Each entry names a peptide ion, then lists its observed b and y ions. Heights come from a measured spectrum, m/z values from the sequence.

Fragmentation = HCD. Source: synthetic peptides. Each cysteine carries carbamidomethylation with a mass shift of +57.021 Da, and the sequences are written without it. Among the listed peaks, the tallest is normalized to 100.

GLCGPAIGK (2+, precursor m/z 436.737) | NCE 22
147.113	6	y1
171.113	33	b2
204.134	17	y2
317.218	4	y3
331.143	19	b3
351.684	98	y7++
388.165	2	b4
408.226	4	y8++
485.308	11	y5
542.330	59	y6
556.255	4	b6
669.339	8	b7
702.360	100	y7

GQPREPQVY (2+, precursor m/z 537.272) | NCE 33
182.081	33	y1
186.087	37	b2
281.150	16	y2
333.172	5	b6++
397.201	12	b7++
409.208	1	y3
439.241	4	b4
444.732	2	y7++
446.735	8	b8++
506.261	2	y4
568.284	7	b5
665.337	5	b6
791.405	2	y6
793.395	70	b7
888.457	100	y7
892.464	19	b8

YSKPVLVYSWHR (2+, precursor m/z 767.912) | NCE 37
175.119	43	y1
251.103	4	b2
498.257	7	y3
585.289	8	y4
748.353	24	y5
847.421	20	y6
960.505	36	y7
1059.573	15	y8
1156.626	100	y9

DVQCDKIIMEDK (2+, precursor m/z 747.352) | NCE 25
147.113	34	y1
215.103	26	b2
262.140	76	y2
343.161	29	b3
391.182	28	y3
503.192	10	b4
522.223	59	y4
576.275	11	y9++
618.219	11	b5
635.307	42	y5
640.305	100	y10++
689.839	73	y11++
746.314	6	b6
748.391	21	y6
859.398	42	b7
876.486	22	y7
972.482	51	b8
991.513	28	y8
1103.522	20	b9
1151.543	64	y9
1232.565	35	b10
1279.602	21	y10
1347.592	36	b11

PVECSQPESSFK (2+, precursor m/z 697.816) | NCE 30
147.113	7	y1
197.128	51	b2
294.181	8	y2
326.171	29	b3
381.213	8	y3
468.245	19	y4
486.202	10	b4
535.235	3	y9++
573.234	4	b5
597.288	3	y5
599.756	1	y10++
649.290	1	y11++
694.341	100	y6
701.292	14	b6
822.399	7	y7
909.431	30	y8
927.388	4	b8
1069.462	45	y9
1101.452	1	b10
1198.505	92	y10
1297.573	22	y11